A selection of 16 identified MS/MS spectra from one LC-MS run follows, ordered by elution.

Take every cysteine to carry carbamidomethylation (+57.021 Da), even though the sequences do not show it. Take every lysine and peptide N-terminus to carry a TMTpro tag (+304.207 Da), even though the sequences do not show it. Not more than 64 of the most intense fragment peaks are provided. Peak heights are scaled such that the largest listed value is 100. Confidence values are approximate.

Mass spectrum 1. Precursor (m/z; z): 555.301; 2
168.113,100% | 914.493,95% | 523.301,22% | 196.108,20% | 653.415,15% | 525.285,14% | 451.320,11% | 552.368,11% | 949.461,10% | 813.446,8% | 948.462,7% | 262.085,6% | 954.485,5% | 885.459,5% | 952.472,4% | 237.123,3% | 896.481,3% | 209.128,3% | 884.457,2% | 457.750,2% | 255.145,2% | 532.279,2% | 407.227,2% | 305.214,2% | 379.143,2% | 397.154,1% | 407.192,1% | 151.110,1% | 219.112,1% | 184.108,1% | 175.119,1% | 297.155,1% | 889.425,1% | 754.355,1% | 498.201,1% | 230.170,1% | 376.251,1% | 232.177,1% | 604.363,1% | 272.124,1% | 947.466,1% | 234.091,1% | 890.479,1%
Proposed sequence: AVESM(ox)PR (90%)
Calculated mass: 1108.5871 Da
Share of listed intensity explained: 8%
Organism: Mus musculus
Measured neutral mass: 1108.587 Da
Peak labels: 175.119 y1, 376.251 b1, 604.363 b3, 255.145 y2-NH3, 523.301 parent-CH4SO++, 305.214 intact tag

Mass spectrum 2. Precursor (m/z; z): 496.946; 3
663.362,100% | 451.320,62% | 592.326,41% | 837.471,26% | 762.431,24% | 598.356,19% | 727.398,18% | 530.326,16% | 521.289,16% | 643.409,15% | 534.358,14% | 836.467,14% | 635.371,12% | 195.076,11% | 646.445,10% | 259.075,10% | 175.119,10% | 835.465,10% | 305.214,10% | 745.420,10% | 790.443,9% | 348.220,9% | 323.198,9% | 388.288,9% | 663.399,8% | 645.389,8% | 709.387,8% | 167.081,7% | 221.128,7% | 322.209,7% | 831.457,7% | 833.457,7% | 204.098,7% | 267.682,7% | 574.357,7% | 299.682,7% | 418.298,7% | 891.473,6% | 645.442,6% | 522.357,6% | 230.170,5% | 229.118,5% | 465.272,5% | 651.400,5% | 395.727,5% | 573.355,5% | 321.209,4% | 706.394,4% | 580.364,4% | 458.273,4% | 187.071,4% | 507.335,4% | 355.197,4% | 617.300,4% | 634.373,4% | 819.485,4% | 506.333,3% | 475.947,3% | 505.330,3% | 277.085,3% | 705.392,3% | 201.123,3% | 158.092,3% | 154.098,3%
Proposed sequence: TDAAVEM(ox)K (99%)
Calculated mass: 1487.8151 Da
Share of listed intensity explained: 55%
Organism: Mus musculus
Measured neutral mass: 1487.816 Da
Peak labels: 451.320 y1, 598.356 y2, 299.682 y2++, 727.398 y3, 521.289 b2, 592.326 b3, 663.362 b4, 762.431 b5, 891.473 b6, 534.358 y2-CH4SO, 267.682 y2-CH4SO++, 663.399 y3-CH4SO, 709.387 y3-H2O, 355.197 y3-H2O++, 635.371 a4, 187.071 int DA, 201.123 int VE-CO, 229.118 int VE, 259.075 int EM(ox)-H2O, 277.085 int EM(ox), 305.214 intact tag

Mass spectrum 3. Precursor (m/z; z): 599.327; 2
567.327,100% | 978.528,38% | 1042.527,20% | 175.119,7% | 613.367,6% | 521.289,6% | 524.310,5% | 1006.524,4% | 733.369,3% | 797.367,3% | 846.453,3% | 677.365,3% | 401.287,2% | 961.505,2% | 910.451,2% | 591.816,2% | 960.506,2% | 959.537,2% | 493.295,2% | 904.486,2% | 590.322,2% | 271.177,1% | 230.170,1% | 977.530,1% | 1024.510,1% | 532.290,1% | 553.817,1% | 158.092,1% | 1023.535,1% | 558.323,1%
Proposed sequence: TDM(ox)ELLR (85%); or another sequence or form (15%)
Calculated mass: 1196.6396 Da
Share of listed intensity explained: 64%
Measured neutral mass: 1196.639 Da
Peak labels: 175.119 y1, 401.287 y3, 677.365 y5, 521.289 b2, 797.367 b4, 910.451 b5, 1023.535 b6, 158.092 y1-NH3, 271.177 y2-NH3, 613.367 y5-CH4SO, 733.369 b4-CH4SO, 846.453 b5-CH4SO, 959.537 b6-CH4SO, 493.295 a2, 567.327 parent-CH4SO++, 590.322 parent-H2O++

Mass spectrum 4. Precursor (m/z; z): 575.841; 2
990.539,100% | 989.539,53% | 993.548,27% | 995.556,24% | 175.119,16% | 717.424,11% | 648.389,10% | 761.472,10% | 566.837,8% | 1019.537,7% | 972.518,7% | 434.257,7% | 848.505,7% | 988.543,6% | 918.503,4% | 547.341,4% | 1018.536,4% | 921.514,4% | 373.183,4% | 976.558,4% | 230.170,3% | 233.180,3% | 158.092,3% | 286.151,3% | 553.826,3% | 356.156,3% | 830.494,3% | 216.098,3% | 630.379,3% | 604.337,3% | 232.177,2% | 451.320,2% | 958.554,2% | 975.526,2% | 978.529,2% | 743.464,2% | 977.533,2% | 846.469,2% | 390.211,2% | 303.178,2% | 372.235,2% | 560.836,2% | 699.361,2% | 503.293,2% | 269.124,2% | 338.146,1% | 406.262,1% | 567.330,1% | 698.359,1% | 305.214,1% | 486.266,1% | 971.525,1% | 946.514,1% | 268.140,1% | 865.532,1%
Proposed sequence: ELTLSQR (99%)
Calculated mass: 1149.6678 Da
Share of listed intensity explained: 28%
Organism: Mus musculus
Measured neutral mass: 1149.667 Da
Peak labels: 175.119 y1, 303.178 y2, 390.211 y3, 503.293 y4, 604.337 y5, 717.424 y6, 434.257 b1, 547.341 b2, 648.389 b3, 761.472 b4, 848.505 b5, 976.558 b6, 158.092 y1-NH3, 286.151 y2-NH3, 373.183 y3-NH3, 486.266 y4-NH3, 630.379 b3-H2O, 743.464 b4-H2O, 830.494 b5-H2O, 958.554 b6-H2O, 406.262 a1, 566.837 parent-H2O++, 567.330 parent-NH3++, 305.214 intact tag

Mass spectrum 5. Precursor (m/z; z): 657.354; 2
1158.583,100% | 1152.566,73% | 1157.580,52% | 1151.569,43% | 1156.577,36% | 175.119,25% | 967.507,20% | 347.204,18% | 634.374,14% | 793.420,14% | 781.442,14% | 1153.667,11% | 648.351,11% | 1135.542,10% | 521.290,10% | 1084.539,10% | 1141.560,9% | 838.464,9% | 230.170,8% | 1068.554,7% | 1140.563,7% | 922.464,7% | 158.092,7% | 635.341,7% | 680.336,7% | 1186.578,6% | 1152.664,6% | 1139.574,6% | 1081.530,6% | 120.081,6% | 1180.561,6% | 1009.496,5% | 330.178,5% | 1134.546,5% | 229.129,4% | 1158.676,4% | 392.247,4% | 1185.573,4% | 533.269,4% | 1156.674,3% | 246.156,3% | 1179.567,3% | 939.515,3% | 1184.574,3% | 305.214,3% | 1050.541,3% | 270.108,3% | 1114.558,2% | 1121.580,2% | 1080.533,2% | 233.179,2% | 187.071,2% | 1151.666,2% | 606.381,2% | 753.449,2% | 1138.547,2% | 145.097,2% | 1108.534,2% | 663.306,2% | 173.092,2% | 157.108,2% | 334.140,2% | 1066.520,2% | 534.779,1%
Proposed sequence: SELFGETAR (99%)
Calculated mass: 1312.6948 Da
Share of listed intensity explained: 32%
Organism: Mus musculus
Measured neutral mass: 1312.693 Da
Peak labels: 175.119 y1, 246.156 y2, 347.204 y3, 533.269 y5, 680.336 y6, 793.420 y7, 922.464 y8, 392.247 b1, 521.290 b2, 634.374 b3, 781.442 b4, 838.464 b5, 967.507 b6, 1068.554 b7, 157.108 y1-H2O, 158.092 y1-NH3, 229.129 y2-NH3, 330.178 y3-NH3, 663.306 y6-NH3, 1050.541 b7-H2O, 1121.580 b8-H2O, 606.381 a3, 753.449 a4, 939.515 a6, 648.351 parent-H2O++, 334.140 int FGE, 120.081 imm. F, 305.214 intact tag

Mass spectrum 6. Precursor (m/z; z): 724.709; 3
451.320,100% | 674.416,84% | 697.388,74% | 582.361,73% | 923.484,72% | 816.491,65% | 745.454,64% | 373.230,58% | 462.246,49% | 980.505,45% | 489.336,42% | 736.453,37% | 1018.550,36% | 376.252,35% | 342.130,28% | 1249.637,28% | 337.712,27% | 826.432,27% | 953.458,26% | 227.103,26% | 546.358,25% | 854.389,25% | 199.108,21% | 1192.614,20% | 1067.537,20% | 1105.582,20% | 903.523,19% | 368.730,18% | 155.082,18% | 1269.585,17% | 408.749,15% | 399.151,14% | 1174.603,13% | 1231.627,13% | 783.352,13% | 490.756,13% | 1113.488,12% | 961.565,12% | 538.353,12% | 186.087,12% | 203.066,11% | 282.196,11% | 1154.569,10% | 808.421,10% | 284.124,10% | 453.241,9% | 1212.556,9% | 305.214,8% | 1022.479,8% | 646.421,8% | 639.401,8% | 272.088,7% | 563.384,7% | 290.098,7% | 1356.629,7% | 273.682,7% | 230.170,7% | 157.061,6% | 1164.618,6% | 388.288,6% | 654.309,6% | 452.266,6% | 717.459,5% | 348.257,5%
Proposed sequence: ALGQAASDSSGPEDMK (99%)
Calculated mass: 2171.1025 Da
Share of listed intensity explained: 77%
Organism: Mus musculus
Measured neutral mass: 2171.105 Da
Peak labels: 451.320 y1, 582.361 y2, 697.388 y3, 826.432 y4, 923.484 y5, 462.246 y5++, 980.505 y6, 490.756 y6++, 1067.537 y7, 1154.569 y8, 1356.629 y10, 376.252 b1, 489.336 b2, 546.358 b3, 674.416 b4, 745.454 b5, 816.491 b6, 903.523 b7, 1018.550 b8, 1105.582 b9, 1192.614 b10, 1249.637 b11, 808.421 y4-H2O, 453.241 y5-H2O++, 1174.603 b10-H2O, 1231.627 b11-H2O, 348.257 a1, 646.421 a4, 717.459 a5, 1164.618 a10, 155.082 int GP, 186.087 int GQ, 199.108 int PE-CO, 203.066 int SD, 227.103 int PE, 272.088 int SDS-H2O, 284.124 int GPE, 290.098 int SDS, 342.130 int PED, 399.151 int GPED, 305.214 intact tag

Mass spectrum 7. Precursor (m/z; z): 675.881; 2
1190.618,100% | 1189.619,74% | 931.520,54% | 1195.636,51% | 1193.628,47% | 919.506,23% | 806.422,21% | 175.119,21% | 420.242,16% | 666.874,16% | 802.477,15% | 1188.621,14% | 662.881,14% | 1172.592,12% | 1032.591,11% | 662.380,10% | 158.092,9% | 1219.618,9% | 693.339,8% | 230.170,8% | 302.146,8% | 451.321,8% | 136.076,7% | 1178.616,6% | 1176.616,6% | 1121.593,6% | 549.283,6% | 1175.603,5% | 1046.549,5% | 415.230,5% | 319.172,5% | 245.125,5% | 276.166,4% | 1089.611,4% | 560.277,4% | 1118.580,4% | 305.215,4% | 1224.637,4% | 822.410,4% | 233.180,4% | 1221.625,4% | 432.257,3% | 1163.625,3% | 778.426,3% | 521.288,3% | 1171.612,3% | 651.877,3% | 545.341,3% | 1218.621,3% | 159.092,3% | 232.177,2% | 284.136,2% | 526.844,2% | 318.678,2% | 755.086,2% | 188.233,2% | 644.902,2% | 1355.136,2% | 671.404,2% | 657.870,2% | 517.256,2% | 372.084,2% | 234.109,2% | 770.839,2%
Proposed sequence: DEGSLLLGSR (99%)
Calculated mass: 1349.7475 Da
Share of listed intensity explained: 35%
Organism: Mus musculus
Measured neutral mass: 1349.747 Da
Peak labels: 175.119 y1, 319.172 y3, 432.257 y4, 545.341 y5, 802.477 y8, 931.520 y9, 420.242 b1, 549.283 b2, 693.339 b4, 806.422 b5, 919.506 b6, 1032.591 b7, 1089.611 b8, 158.092 y1-NH3, 245.125 y2-NH3, 302.146 y3-NH3, 415.230 y4-NH3, 521.288 a2, 778.426 a5, 666.874 parent-H2O++, 305.215 intact tag

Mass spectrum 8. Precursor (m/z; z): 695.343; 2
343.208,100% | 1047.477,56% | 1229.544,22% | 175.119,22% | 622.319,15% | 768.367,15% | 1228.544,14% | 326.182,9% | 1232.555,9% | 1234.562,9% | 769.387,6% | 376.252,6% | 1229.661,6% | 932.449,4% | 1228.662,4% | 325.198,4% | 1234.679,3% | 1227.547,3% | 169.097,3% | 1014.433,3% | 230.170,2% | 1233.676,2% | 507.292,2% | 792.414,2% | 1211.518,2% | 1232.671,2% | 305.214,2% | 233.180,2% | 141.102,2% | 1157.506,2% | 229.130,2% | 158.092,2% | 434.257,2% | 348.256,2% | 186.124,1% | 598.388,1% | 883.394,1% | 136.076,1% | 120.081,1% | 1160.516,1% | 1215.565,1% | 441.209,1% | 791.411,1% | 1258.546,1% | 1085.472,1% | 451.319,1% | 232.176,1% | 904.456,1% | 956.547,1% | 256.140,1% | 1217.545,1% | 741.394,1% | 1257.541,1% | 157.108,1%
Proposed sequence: AMDFYDPAR (99%)
Calculated mass: 1388.6719 Da
Share of listed intensity explained: 72%
Measured neutral mass: 1388.671 Da
Peak labels: 175.119 y1, 343.208 y3, 768.367 y6, 883.394 y7, 1014.433 y8, 376.252 b1, 507.292 b2, 622.319 b3, 769.387 b4, 932.449 b5, 1047.477 b6, 1215.565 b8, 157.108 y1-H2O, 158.092 y1-NH3, 229.130 y2-NH3, 325.198 y3-H2O, 326.182 y3-NH3, 441.209 y4-NH3, 348.256 a1, 741.394 a4, 904.456 a5, 141.102 int PA-CO, 169.097 int PA, 120.081 imm. F, 136.076 imm. Y, 305.214 intact tag

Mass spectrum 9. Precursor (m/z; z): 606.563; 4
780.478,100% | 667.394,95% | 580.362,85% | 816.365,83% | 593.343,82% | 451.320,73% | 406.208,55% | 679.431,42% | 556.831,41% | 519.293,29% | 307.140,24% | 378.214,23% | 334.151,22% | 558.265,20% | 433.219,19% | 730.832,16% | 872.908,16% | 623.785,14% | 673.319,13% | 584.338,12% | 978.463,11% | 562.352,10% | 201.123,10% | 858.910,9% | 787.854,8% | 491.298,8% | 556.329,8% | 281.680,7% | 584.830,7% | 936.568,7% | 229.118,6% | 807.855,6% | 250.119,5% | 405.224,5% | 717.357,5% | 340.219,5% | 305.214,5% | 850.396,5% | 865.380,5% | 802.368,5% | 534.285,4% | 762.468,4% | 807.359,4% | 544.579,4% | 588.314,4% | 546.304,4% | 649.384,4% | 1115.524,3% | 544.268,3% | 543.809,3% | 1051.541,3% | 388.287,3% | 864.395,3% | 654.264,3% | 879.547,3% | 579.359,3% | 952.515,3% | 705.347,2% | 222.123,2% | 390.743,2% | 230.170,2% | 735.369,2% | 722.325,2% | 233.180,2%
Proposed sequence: NDGNCIHMVDNGIVEK (99%)
Calculated mass: 2422.2230 Da
Share of listed intensity explained: 42%
Measured neutral mass: 2422.223 Da
Peak labels: 451.320 y1, 580.362 y2, 679.431 y3, 340.219 y3++, 534.285 b2, 705.347 b4, 865.380 b5, 978.463 b6, 1115.524 b7, 558.265 b7++, 623.785 b8++, 673.319 b9++, 730.832 b10++, 787.854 b11++, 816.365 b12++, 872.908 b13++, 562.352 y2-H2O, 281.680 y2-H2O++, 722.325 b10-NH3++, 807.359 b12-H2O++, 807.855 b12-NH3++, 864.395 b13-NH3++, 201.123 int VE-CO, 229.118 int VE, 305.214 intact tag

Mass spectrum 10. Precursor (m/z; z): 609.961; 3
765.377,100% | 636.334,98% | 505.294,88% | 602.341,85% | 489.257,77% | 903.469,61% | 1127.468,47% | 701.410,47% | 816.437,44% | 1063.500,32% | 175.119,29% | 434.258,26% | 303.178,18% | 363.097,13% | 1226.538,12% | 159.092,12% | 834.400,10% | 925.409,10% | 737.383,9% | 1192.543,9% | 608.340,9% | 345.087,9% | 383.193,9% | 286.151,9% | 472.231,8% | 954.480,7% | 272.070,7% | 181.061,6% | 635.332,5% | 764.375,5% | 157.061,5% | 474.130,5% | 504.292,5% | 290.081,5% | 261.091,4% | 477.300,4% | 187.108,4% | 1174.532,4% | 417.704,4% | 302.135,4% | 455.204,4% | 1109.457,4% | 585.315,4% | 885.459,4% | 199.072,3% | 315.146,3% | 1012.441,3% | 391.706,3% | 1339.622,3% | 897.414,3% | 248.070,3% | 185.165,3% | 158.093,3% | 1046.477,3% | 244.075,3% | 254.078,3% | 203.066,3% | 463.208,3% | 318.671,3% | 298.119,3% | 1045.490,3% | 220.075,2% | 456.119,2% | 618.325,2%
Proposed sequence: EAMECSDVIWQR (99%)
Calculated mass: 1826.8616 Da
Share of listed intensity explained: 91%
Organism: Mus musculus
Measured neutral mass: 1826.861 Da
Peak labels: 175.119 y1, 303.178 y2, 489.257 y3, 602.341 y4, 701.410 y5, 816.437 y6, 903.469 y7, 1063.500 y8, 1192.543 y9, 434.258 b1, 505.294 b2, 636.334 b3, 765.377 b4, 925.409 b5, 1012.441 b6, 1127.468 b7, 1226.538 b8, 1339.622 b9, 158.093 y1-NH3, 286.151 y2-NH3, 472.231 y3-NH3, 585.315 y4-NH3, 885.459 y7-H2O, 1045.490 y8-H2O, 1046.477 y8-NH3, 1174.532 y9-H2O, 618.325 b3-H2O, 1109.457 b7-H2O, 477.300 a2, 608.340 a3, 737.383 a4, 897.414 a5, 203.066 int SD, 220.075 int CS-CO, 248.070 int CS, 261.091 int ME, 272.070 int EC-H2O, 290.081 int EC, 302.135 int SDV, 315.146 int WQ, 345.087 int CSD-H2O, 363.097 int CSD, 159.092 imm. W

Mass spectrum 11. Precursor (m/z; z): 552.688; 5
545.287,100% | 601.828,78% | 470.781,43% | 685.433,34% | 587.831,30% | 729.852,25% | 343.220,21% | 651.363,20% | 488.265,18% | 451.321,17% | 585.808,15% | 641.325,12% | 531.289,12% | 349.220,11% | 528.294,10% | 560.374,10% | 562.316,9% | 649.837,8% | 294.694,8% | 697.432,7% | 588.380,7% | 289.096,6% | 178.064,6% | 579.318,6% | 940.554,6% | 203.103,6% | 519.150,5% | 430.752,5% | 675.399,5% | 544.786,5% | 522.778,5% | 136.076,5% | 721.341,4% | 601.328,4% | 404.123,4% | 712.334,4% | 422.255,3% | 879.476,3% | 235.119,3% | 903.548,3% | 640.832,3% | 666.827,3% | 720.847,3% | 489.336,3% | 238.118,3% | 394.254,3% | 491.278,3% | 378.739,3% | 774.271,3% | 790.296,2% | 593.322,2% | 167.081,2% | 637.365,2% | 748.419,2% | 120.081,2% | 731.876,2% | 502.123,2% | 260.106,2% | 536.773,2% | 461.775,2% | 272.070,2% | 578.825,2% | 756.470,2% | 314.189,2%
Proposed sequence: ALAHYDNIVCQDDPSAPHK (99%)
Calculated mass: 2758.3994 Da
Share of listed intensity explained: 79%
Organism: Mus musculus
Measured neutral mass: 2758.404 Da
Peak labels: 451.321 y1, 588.380 y2, 294.694 y2++, 685.433 y3, 343.220 y3++, 756.470 y4, 378.739 y4++, 422.255 y5++, 940.554 y6, 470.781 y6++, 314.189 y6+++, 528.294 y7++, 585.808 y8++, 649.837 y9++, 729.852 y10++, 489.336 b2, 560.374 b3, 697.432 b4, 349.220 b4++, 430.752 b5++, 488.265 b6++, 545.287 b7++, 601.828 b8++, 651.363 b9++, 461.775 y6-H2O++, 640.832 y9-H2O++, 641.325 y9-NH3++, 720.847 y10-H2O++, 721.341 y10-NH3++, 536.773 b7-NH3++, 235.119 int PH, 260.106 int VC, 289.096 int CQ, 404.123 int CQD, 519.150 int CQDD, 136.076 imm. Y

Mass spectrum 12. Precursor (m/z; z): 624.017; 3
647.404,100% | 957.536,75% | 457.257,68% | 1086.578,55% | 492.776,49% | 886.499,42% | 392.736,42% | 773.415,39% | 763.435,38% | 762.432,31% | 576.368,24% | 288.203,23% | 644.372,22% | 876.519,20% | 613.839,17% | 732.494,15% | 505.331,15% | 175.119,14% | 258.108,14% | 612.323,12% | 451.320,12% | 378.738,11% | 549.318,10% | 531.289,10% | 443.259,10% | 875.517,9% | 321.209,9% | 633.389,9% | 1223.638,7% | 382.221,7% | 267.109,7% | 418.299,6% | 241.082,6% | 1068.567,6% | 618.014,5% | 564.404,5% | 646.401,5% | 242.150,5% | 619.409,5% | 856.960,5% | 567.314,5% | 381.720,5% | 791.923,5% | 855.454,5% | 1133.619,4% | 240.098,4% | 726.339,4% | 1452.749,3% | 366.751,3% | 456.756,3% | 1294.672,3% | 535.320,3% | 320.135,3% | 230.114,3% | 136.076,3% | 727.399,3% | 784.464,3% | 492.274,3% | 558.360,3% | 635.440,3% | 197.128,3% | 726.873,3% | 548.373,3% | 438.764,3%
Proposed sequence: ISAAHEALEINEIR (99%)
Calculated mass: 1869.0281 Da
Share of listed intensity explained: 72%
Organism: Mus musculus
Measured neutral mass: 1869.029 Da
Peak labels: 175.119 y1, 288.203 y2, 531.289 y4, 644.372 y5, 773.415 y6, 886.499 y7, 957.536 y8, 1086.578 y9, 1223.638 y10, 612.323 y10++, 1294.672 y11, 1452.749 y13, 726.873 y13++, 418.299 b1, 505.331 b2, 576.368 b3, 647.404 b4, 784.464 b5, 392.736 b5++, 457.257 b6++, 492.776 b7++, 549.318 b8++, 613.839 b9++, 727.399 b11++, 791.923 b12++, 1068.567 y9-H2O, 558.360 b3-H2O, 548.373 a3, 619.409 a4, 618.014 parent-H2O+++, 230.114 int SAA, 267.109 int HE

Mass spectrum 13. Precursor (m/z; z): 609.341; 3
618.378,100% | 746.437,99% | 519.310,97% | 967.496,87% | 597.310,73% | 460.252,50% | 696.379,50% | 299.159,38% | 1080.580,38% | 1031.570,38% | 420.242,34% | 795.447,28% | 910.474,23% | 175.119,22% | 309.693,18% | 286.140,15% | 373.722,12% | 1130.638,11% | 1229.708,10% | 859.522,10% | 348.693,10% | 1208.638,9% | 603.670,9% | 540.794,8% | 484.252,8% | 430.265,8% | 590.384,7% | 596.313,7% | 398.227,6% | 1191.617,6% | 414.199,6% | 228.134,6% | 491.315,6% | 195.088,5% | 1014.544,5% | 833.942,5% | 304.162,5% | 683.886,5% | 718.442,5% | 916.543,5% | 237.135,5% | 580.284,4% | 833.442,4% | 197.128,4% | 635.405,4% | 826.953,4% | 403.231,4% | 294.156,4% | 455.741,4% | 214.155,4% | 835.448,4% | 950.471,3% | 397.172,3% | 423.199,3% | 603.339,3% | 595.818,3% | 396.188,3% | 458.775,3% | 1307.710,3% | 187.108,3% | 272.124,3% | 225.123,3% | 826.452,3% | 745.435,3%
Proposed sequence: DVVQLGDVVHGVER (99%)
Calculated mass: 1825.0019 Da
Share of listed intensity explained: 92%
Organism: Mus musculus
Measured neutral mass: 1825.001 Da
Peak labels: 175.119 y1, 304.162 y2, 403.231 y3, 460.252 y4, 597.310 y5, 299.159 y5++, 696.379 y6, 348.693 y6++, 795.447 y7, 398.227 y7++, 910.474 y8, 455.741 y8++, 967.496 y9, 484.252 y9++, 1080.580 y10, 540.794 y10++, 1208.638 y11, 1307.710 y12, 420.242 b1, 519.310 b2, 618.378 b3, 746.437 b4, 859.522 b5, 916.543 b6, 1031.570 b7, 1130.638 b8, 1229.708 b9, 683.886 b10++, 826.452 b13++, 580.284 y5-NH3, 950.471 y9-NH3, 1191.617 y11-NH3, 595.818 y11-H2O++, 596.313 y11-NH3++, 1014.544 b7-NH3, 491.315 a2, 590.384 a3, 718.442 a4, 603.339 parent-H2O+++, 603.670 parent-NH3+++, 195.088 int HG, 228.134 int VQ, 237.135 int VH, 272.124 int GDV, 286.140 int LGD, 294.156 int VHG, 414.199 int QLGD, 423.199 int HGVE, 826.953 b13++ M+1

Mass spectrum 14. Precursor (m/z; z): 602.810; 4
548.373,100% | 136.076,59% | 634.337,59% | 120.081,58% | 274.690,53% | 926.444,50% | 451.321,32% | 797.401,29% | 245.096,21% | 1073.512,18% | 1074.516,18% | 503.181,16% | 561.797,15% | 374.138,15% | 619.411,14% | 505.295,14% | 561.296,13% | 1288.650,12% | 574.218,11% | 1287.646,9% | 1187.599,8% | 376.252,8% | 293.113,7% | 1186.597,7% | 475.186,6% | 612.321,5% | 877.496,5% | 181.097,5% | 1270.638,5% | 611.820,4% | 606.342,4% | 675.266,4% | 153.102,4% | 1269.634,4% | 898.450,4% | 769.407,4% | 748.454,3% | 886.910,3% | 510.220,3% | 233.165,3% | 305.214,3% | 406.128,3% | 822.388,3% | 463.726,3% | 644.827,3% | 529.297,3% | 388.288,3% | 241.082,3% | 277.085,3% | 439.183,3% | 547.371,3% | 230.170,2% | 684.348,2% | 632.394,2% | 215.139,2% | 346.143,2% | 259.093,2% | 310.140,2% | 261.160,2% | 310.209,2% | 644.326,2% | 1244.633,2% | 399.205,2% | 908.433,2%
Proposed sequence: AEEYEFLTPM(ox)EEAPK (99%)
Calculated mass: 2407.2114 Da
Share of listed intensity explained: 93%
Organism: Mus musculus
Measured neutral mass: 2407.211 Da
Peak labels: 451.321 y1, 548.373 y2, 274.690 y2++, 619.411 y3, 310.209 y3++, 748.454 y4, 877.496 y5, 561.296 y7++, 611.820 y8++, 376.252 b1, 505.295 b2, 634.337 b3, 797.401 b4, 926.444 b5, 1073.512 b6, 1186.597 b7, 1287.646 b8, 529.297 y7-CH4SO++, 908.433 b5-H2O, 1269.634 b8-H2O, 606.342 a3, 769.407 a4, 898.450 a5, 215.139 int LT, 233.165 int FL-CO, 241.082 int EE-H2O, 245.096 int PM(ox), 259.093 int EE, 261.160 int FL, 277.085 int M(ox)E, 293.113 int EY, 346.143 int TPM(ox), 374.138 int PM(ox)E, 406.128 int M(ox)EE, 475.186 int TPM(ox)E, 503.181 int PM(ox)EE, 574.218 int PM(ox)EEA, 120.081 imm. F, 136.076 imm. Y, 305.214 intact tag, 561.797 y7++ M+1, 612.321 y8++ M+1, 1074.516 b6 M+1, 1187.599 b7 M+1, 1270.638 b8-H2O M+1, 1288.650 b8 M+1

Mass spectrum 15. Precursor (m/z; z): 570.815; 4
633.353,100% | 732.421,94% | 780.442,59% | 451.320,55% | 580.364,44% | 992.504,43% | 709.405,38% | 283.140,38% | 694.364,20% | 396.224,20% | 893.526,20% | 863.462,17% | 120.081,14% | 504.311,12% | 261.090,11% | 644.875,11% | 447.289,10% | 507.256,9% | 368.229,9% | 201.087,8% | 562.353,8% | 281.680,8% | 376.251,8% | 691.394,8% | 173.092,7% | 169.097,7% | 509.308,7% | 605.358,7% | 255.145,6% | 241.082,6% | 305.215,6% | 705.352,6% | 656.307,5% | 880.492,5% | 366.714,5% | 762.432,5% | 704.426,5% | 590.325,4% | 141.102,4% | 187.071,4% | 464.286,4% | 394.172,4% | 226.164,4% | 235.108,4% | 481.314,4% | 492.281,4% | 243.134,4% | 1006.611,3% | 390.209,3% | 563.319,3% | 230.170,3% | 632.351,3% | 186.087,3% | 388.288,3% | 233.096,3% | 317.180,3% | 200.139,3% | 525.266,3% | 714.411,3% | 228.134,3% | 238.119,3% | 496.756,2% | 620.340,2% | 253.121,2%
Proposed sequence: AAGEVMEPANLLAEEK (99%)
Calculated mass: 2279.2328 Da
Share of listed intensity explained: 83%
Organism: Mus musculus
Measured neutral mass: 2279.231 Da
Peak labels: 451.320 y1, 226.164 y1++, 580.364 y2, 709.405 y3, 780.442 y4, 893.526 y5, 1006.611 y6, 644.875 y9++, 376.251 b1, 447.289 b2, 504.311 b3, 633.353 b4, 732.421 b5, 863.462 b6, 992.504 b7, 562.353 y2-H2O, 281.680 y2-H2O++, 691.394 y3-H2O, 762.432 y4-H2O, 714.411 b5-H2O, 605.358 a4, 704.426 a5, 141.102 int PA-CO, 169.097 int PA, 173.092 int AE-CO, 186.087 int AN, 187.071 int GE, 200.139 int NL-CO, 201.087 int AE, 228.134 int NL, 233.096 int ME-CO, 261.090 int ME, 283.140 int PAN, 396.224 int PANL, 509.308 int PANLL, 305.215 intact tag

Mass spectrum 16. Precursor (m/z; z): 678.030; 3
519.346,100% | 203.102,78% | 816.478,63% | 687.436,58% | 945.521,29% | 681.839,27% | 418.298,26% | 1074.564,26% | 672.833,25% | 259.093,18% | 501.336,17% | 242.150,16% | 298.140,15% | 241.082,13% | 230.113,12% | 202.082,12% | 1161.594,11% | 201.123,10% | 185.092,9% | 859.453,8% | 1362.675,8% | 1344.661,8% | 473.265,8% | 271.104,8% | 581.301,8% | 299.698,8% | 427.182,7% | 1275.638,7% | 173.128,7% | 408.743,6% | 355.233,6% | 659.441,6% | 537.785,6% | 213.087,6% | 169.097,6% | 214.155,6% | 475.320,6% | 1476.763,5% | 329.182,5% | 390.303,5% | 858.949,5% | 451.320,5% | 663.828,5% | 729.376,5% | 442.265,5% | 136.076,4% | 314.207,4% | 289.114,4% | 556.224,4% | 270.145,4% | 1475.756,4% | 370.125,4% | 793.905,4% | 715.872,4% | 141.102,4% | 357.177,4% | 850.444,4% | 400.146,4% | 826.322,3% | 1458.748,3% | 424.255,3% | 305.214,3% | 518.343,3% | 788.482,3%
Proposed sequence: LTPAEEESNSLQLLSP (99%)
Calculated mass: 2031.0697 Da
Share of listed intensity explained: 78%
Organism: Mus musculus
Measured neutral mass: 2031.068 Da
Peak labels: 203.102 y2, 418.298 b1, 519.346 b2, 687.436 b4, 816.478 b5, 945.521 b6, 1074.564 b7, 1161.594 b8, 1275.638 b9, 1362.675 b10, 1475.756 b11, 185.092 y2-H2O, 501.336 b2-H2O, 1344.661 b10-H2O, 390.303 a1, 659.441 a4, 788.482 a5, 141.102 int PA-CO, 169.097 int PA, 173.128 int SL-CO, 201.123 int SL, 202.082 int SN, 214.155 int LQ-CO, 241.082 int EE-H2O, 242.150 int LQ, 259.093 int EE, 270.145 int TPA, 271.104 int SNS-H2O, 289.114 int SNS, 298.140 int PAE, 314.207 int LLS, 329.182 int SLQ, 355.233 int LQL, 427.182 int PAEE, 442.265 int SLQL, 556.224 int PAEEE, 305.214 intact tag, 1476.763 b11 M+1

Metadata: The sample material stems from Mus musculus. Sample details: extract: streptavidin-enriched biotinylated proteins; fraction: fraction 4. For digestion, trypsin was used. Ions fragmented via HCD.